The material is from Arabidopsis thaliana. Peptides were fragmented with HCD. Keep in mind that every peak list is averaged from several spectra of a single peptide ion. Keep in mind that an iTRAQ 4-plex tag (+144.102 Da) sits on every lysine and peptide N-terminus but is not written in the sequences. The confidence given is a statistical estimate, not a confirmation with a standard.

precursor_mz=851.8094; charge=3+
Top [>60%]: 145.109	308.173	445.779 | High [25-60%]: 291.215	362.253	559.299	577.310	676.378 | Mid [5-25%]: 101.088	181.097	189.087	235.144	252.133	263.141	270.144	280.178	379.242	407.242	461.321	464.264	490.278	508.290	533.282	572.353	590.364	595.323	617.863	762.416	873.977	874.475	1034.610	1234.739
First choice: YVTSVLPTEGQSLKGDEVAK
P(correct): 99%
Alternatives: none
Modified residues: only the fixed ones
Chemical formula: C105[13C]9H189N26[15N]3O36
Calculated monoisotopic mass: 2552.4063 Da
Bonds covered: 12 of 19
Species: Arabidopsis thaliana
Order not fixed by the main ion series: V5-L6, P7-Q11, S12-L13, G15-D16
Fragment annotation: intact tag 145.109; internal TS 189.087; a1 280.178; y1 291.215; b1 308.173; y2 362.253; b2 407.242; y3 461.321; b3-H2O 490.278; b3 508.290; y4-H2O 572.353; b4-H2O 577.310; y4 590.364; b4 595.323; y9^2+ 617.863; b5-H2O 676.378; y6 762.416; y14^2+ 873.977; y14^2+ 13C 874.475; y7 1034.610